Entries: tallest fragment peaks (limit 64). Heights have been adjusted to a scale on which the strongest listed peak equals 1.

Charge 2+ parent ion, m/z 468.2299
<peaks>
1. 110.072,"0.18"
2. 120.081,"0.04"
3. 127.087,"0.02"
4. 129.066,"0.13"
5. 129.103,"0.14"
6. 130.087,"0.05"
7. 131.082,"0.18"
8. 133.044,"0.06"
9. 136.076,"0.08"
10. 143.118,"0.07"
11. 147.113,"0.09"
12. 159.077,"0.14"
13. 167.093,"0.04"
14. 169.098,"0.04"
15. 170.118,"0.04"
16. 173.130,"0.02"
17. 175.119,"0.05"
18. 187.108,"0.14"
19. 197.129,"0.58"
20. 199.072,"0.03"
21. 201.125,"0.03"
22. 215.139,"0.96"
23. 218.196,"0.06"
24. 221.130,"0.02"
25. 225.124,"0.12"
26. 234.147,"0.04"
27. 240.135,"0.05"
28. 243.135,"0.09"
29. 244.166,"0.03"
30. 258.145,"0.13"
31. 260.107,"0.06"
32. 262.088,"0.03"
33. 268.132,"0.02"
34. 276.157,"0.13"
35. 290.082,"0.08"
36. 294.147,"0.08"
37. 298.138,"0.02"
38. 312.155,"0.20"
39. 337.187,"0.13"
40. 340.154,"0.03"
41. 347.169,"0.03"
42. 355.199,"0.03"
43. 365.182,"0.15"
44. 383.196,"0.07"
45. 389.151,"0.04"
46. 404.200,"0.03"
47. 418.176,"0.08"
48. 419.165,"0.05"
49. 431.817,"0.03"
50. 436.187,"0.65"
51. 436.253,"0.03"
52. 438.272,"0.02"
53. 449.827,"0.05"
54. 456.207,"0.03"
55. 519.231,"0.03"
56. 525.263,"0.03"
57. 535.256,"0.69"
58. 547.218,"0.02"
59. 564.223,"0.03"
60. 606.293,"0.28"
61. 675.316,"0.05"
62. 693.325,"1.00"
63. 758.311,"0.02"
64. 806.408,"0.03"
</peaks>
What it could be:
1) EISAVC(cam)EK (99%)
Elemental formula: C38H66N10O15S | Theoretical neutral mass: 934.4430 Da | Error: +2.4 ppm | Explained intensity: 70% | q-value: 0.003 | Protein match: Stimulator of interferon genes protein (STING1, Q86WV6) | Protein's organism: Homo sapiens | Neutral mass: 934.445 Da | Termini: one end was not made by the enzyme | Order not fixed by the main ion series: none
Peak labels: 129.103: y1-H2O+; 130.087: y1-NH3+; 131.082: internal-SA-CO; 133.044: imm(C(cam)); 147.113: y1+; 159.077: internal-SA; 173.130: internal-IS-CO; 201.125: internal-IS; 215.139: a2+; 225.124: b2-H2O+; 243.135: b2+; 258.145: y2-H2O+; 260.107: internal-VC(cam); 262.088: internal-C(cam)E-CO; 268.132: y4++; 276.157: y2+; 290.082: internal-C(cam)E; 312.155: b3-H2O+; 347.169: y6++; 383.196: b4-H2O+; 389.151: internal-VC(cam)E; 418.176: y3-H2O+; 419.165: y3-NH3+; 436.187: y3+; 535.256: y4+; 606.293: y5+; 675.316: y6-H2O+; 693.325: y6+; 806.408: y7+

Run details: Taxon: Homo sapiens. The peptides result from digestion with trypsin. Instrument used: Q Exactive. Fragmentation used: HCD.